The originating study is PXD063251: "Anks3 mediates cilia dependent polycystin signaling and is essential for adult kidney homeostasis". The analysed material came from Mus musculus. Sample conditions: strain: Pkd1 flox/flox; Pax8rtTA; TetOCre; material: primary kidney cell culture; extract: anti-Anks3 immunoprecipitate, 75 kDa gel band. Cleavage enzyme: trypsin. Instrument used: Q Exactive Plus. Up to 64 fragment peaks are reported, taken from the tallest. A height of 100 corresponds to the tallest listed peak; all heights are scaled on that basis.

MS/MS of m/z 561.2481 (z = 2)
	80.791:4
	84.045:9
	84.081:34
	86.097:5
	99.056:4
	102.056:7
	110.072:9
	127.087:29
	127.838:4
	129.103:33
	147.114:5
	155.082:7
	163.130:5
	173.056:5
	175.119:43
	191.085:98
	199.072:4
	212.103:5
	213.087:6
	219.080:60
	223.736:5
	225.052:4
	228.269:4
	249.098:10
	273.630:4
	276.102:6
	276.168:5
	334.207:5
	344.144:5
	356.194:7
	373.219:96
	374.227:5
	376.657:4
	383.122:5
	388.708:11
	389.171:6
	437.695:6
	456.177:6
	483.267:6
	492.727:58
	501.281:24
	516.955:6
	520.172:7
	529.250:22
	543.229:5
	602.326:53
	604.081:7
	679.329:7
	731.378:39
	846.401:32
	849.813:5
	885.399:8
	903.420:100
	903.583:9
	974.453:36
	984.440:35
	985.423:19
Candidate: M(ox)AGDETQPTR
Confidence: 99%
Alternatives: n/a
Elemental formula: C43H72N14O19S; Calculated mass: 1120.4819 Da; Precursor error: -0.2 ppm; Bond coverage: 9 of 9; Species: Mus musculus; Measured neutral mass: 1120.482 Da; Order taken from the database: none
Annotated peaks:
175.119 → y1
276.168 → y2
373.219 → y3
501.281 → y4
602.326 → y5
731.378 → y6
846.401 → y7
903.420 → y8
974.453 → y9
219.080 → b2
276.102 → b3
520.172 → b5
356.194 → y3-17
483.267 → y4-18
885.399 → y8-18
155.082 → b2-64
212.103 → b3-64
456.177 → b5-64
191.085 → a2
529.250 → p-64^2
173.056 → int. GD
84.045 → imm. E-18
102.056 → imm. E